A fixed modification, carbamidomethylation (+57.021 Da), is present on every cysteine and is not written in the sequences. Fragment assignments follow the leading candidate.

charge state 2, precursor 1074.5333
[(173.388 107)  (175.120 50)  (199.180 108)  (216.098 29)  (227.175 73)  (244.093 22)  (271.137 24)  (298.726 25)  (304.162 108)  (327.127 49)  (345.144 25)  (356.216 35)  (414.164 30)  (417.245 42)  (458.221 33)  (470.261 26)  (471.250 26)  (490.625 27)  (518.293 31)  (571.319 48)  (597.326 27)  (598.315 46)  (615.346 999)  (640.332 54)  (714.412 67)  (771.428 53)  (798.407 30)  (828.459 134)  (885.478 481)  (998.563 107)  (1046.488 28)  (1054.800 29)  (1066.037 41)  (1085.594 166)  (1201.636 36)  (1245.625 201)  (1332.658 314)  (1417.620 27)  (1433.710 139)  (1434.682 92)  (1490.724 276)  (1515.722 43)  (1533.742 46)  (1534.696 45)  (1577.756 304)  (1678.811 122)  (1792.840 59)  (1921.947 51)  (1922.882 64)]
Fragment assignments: 175.120: y1, 199.180: a2, 216.098: int. NT, 227.175: b2, 244.093: int. EN, 271.137: int. GGGV, 304.162: y2, 356.216: b3, 417.245: y3, 458.221: int. IENT, 470.261: b4, 518.293: y4, 598.315: y5-NH3, 615.346: y5, 640.332: b6-H2O, 714.412: y6, 828.459: y8, 885.478: y9, 998.563: y10, 1085.594: y11, 1245.625: y12, 1332.658: y13, 1417.620: b15-NH3, 1433.710: y14, 1490.724: y15, 1515.722: b16-H2O, 1577.756: y16, 1678.811: y17, 1792.840: y18
Likeliest peptide: IIENTSGTSCSLGGGVPTIER
Est. probability: 0.99
Modified residues: only the fixed ones
Calculated mass: 2147.0528 Da
Precursor mass error: -0.4 ppm
Source protein: Uncharacterized protein (FEAC_22520, A0A0D8FUM6)
Neutral mass: 2147.052 Da
Order not fixed by the main ion series: none

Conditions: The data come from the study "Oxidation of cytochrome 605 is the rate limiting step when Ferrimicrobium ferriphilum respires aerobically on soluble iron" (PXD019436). The sample under study is from Ferrimicrobium acidiphilum DSM 19497. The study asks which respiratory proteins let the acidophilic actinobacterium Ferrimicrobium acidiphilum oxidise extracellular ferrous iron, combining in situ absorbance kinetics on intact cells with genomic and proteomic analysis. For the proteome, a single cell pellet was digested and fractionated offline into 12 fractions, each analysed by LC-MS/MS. Recorded for this sample: run type: fraction series; strain: DSM 19497; material: cells; fraction: basic reverse phase fraction 09. Cleavage enzyme: trypsin. Run on Orbitrap Fusion, fragmented with HCD.